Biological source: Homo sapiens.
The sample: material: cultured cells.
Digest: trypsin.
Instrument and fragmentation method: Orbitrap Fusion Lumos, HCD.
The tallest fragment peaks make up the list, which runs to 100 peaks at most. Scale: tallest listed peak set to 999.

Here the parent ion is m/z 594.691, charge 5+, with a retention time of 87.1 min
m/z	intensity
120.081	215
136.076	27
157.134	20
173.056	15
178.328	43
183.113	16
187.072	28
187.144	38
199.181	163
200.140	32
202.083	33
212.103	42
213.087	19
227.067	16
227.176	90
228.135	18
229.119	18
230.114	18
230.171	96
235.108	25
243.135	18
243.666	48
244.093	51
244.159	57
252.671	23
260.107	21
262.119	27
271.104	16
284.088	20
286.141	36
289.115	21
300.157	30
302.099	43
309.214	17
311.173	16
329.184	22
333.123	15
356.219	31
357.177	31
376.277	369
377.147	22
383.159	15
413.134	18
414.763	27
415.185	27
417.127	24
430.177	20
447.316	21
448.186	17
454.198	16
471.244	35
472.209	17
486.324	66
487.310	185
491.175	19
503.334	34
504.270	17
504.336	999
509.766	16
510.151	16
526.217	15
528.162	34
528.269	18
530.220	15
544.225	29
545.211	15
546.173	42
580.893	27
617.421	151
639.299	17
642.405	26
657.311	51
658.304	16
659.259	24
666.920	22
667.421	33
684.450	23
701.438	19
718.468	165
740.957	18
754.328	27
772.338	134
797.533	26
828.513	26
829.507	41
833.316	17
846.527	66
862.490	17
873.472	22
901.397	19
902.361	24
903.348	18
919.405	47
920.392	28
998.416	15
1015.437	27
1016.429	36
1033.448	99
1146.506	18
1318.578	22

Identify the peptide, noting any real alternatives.
LLEDGEDFNLGDALDSSNSMQTIQK(tmt), probability 99%

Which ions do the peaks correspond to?
y1+ +K(tmt) (376.277), y2+ +Q (504.336), y2++ (252.671), y3+ +I (617.421), y3++ (309.214), y4+ +T (718.468), y5+ +Q (846.527), b2+ +LL (227.176), b3+ +E (356.219), b4+ +D (471.244), b5+ +G (528.269), b6+ +E (657.311), b7+ +D (772.338), b8+ +F (919.405), b9+ +N (1033.448), b12+ +LGD (1318.578), y2-H2O+ (486.324), y2-NH3+ (487.310), y2-NH3++ (244.159), y4-NH3+ (701.438), y5-H2O+ (828.513), y5-NH3+ (829.507), y5-H2O++ (414.763), b6-H2O+ (639.299), b7-H2O+ (754.328), b8-H2O+ (901.397), b9-H2O+ (1015.437), b9-NH3+ (1016.429), a2+ (199.181), int DG (173.056), int GE (187.072), int NL-CO (200.140), int SN (202.083), int QT-H2O (212.103), int NL (228.135), int LD (229.119), int QT (230.114), int LE (243.135), int GDA (244.093), int MQ (260.107), int FN (262.119), int SSN-H2O (271.104), int EDG-H2O (284.088), int LGD (286.141), int SSN (289.115), int DAL (300.157), int EDG (302.099), int NSM (333.123), int LGDA (357.177), int DFN (377.147), int LEDG (415.185), int DGED (417.127), int SMQT (448.186), immonium F (120.081), tag ion (230.171)

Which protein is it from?
Keratin, type I cytoskeletal 18 (KRT18, P05783), residues 383 to 407.

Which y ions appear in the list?
y1, y2, y3, y4 and y5.

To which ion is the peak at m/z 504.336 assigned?
The m/z 504.336 peak is y2+, meaning the last 2 residues (QK), charge 1+.